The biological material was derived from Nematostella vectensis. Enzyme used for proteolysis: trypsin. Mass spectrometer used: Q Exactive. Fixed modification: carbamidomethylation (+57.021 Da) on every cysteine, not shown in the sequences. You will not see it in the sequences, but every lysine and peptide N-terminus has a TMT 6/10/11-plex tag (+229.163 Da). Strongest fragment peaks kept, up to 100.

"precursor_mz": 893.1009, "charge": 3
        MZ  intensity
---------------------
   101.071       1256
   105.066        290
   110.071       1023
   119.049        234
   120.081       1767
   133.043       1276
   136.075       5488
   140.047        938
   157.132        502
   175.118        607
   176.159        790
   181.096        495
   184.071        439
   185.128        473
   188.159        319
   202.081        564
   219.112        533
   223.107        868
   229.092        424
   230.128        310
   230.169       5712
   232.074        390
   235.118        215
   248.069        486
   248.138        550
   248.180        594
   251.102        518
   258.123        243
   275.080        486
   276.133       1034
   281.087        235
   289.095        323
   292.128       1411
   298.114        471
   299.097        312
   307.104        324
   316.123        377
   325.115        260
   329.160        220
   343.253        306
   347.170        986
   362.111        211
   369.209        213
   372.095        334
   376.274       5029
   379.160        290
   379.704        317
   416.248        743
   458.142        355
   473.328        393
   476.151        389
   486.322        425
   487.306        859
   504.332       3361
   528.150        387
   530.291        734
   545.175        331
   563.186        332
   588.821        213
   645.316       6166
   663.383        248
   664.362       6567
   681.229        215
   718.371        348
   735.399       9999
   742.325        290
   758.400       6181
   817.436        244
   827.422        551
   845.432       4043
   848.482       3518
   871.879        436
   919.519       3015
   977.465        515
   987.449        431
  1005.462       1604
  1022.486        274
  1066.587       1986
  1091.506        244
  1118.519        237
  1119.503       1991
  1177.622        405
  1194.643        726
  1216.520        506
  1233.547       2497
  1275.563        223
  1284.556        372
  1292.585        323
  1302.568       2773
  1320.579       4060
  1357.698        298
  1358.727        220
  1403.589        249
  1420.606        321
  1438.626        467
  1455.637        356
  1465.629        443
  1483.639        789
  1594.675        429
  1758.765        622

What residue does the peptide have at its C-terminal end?
Lysine, written K.

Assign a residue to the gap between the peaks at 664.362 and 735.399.
Subtraction gives 71.037, which matches the residue mass of alanine (A) (71.037).

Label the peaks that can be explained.
| m/z | ion |
|---|---|
| 376.274 | y(1) +K |
| 504.332 | y(2) +Q |
| 664.362 | y(3) +C |
| 735.399 | y(4) +A |
| 848.482 | y(5) +I |
| 919.519 | y(6) +A |
| 1066.587 | y(7) +F |
| 1194.643 | y(8) +Q |
| 1357.698 | y(9) +Y |
| 416.248 | b(1) +W |
| 530.291 | b(2) +N |
| 645.316 | b(3) +D |
| 758.400 | b(4) +I |
| 845.432 | b(5) +S |
| 1005.462 | b(6) +C |
| 1119.503 | b(7) +N |
| 1233.547 | b(8) +N |
| 1320.579 | b(9) +S |
| 1483.639 | b(10) +Y |
| 1758.765 | b(12) +QF |
| 486.322 | y(2)-H2O |
| 487.306 | y(2)-NH3 |
| 718.371 | y(4)-NH3 |
| 1177.622 | y(8)-NH3 |
| 827.422 | b(5)-H2O |
| 987.449 | b(6)-H2O |
| 1216.520 | b(8)-NH3 |
| 1302.568 | b(9)-H2O |
| 1465.629 | b(10)-H2O |
| 1594.675 | b(11)-NH3 |
| 817.436 | a(5) |
| 977.465 | a(6) |
| 1091.506 | a(7) |
| 1292.585 | a(9) |
| 1455.637 | a(10) |
| 157.132 | int(AI-CO) |
| 184.071 | int(NS-H2O) |
| 185.128 | int(AI) |
| 202.081 | int(NS) |
| 219.112 | int(FA) |
| 223.107 | int(SY-CO) |
| 229.092 | int(NN) |
| 232.074 | int(AC) |
| 248.069 | int(SC) |
| 248.138 | int(QF-CO) |
| 251.102 | int(SY) |
| 275.080 | int(CN) |
| 276.133 | int(QF) |
| 289.095 | int(CQ) |
| 292.128 | int(YQ) |
| 298.114 | int(NNS-H2O) |
| 316.123 | int(NNS) |
| 347.170 | int(QFA) |
| 362.111 | int(SCN) |
| 379.160 | int(SYQ) |
| 476.151 | int(SCNN) |
| 101.071 | immonium Q |
| 120.081 | immonium F |
| 133.043 | immonium C(cam) |
| 136.075 | immonium Y |
| 230.169 | intact tag |

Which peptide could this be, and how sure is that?
WNDISCNNSYQFAIACQK 0.99

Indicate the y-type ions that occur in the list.
y1, y2, y3, y4, y5, y6, y7, y8 and y9.

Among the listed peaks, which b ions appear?
b1, b2, b3, b4, b5, b6, b7, b8, b9, b10 and b12.

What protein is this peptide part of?
C-type lectin domain-containing protein (NEMVEDRAFT_v1g223756, A7T8E0), residues 184 to 201; number of other genes with the same peptide: 1.

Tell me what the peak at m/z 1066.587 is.
m/z 1066.587: y(7), the last 7 residues (FAIACQK), charge 1+.